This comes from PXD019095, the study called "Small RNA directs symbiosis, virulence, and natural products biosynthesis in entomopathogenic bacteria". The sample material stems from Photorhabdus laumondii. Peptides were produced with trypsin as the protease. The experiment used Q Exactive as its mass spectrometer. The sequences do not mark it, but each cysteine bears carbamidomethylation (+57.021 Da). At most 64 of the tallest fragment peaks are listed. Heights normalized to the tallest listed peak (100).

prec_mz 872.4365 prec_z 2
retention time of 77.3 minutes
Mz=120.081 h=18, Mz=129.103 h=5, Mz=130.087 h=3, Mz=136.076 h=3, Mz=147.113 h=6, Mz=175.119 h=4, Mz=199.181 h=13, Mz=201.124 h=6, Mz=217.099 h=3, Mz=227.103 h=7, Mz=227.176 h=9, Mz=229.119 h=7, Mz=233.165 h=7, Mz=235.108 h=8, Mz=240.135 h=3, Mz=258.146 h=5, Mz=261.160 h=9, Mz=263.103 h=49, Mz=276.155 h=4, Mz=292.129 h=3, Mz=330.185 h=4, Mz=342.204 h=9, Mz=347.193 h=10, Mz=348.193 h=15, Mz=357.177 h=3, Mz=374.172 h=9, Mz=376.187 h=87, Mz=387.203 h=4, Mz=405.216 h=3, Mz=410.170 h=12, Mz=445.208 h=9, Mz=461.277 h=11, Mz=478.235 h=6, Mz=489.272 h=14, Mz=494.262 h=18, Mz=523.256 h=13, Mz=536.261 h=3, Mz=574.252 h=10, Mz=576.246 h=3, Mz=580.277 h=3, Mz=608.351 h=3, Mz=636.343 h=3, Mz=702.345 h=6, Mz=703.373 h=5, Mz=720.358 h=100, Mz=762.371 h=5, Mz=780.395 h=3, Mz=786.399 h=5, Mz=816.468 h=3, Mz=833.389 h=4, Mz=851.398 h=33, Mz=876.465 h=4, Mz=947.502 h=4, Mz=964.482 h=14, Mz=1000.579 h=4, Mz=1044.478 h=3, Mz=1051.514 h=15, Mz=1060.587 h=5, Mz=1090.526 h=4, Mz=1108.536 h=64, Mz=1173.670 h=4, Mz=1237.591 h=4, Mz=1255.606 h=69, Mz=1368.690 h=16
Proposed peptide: FDIIFGSLMPEFAEK (0.99)
Modified residues: none
Chemical formula: C83H122N16O23S
Precursor error: -0.3 ppm
Bond coverage: 12 of 14
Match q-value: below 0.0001
Protein match: DNA-binding protein (GPY51_05410, A0A6L9JGT2)
Organism: Photorhabdus laumondii
Assignments: 120.08 -> immonium F, 129.10 -> y1-H2O, 130.09 -> y1-NH3, 147.11 -> y1, 199.18 -> int. II-CO, 201.12 -> int. SL, 227.10 -> int. PE, 227.18 -> int. II, 229.12 -> int. DI, 233.17 -> int. IF-CO, 235.11 -> a2, 258.15 -> y2-H2O, 261.16 -> int. IF, 263.10 -> b2, 276.16 -> y2, 292.13 -> int. FGS, 342.20 -> int. DII, 347.19 -> y3, 348.19 -> a3, 374.17 -> int. PEF, 376.19 -> b3, 405.22 -> int. IFGS, 445.21 -> int. PEFA, 461.28 -> a4, 489.27 -> b4, 494.26 -> y4, 574.25 -> int. PEFAE, 608.35 -> a5, 636.34 -> b5, 702.35 -> y6-H2O, 720.36 -> y6, 780.40 -> b7, 833.39 -> y7-H2O, 851.40 -> y7, 964.48 -> y8, 1051.51 -> y9, 1090.53 -> y10-H2O, 1108.54 -> y10, 1237.59 -> y11-H2O, 1255.61 -> y11, 1368.69 -> y12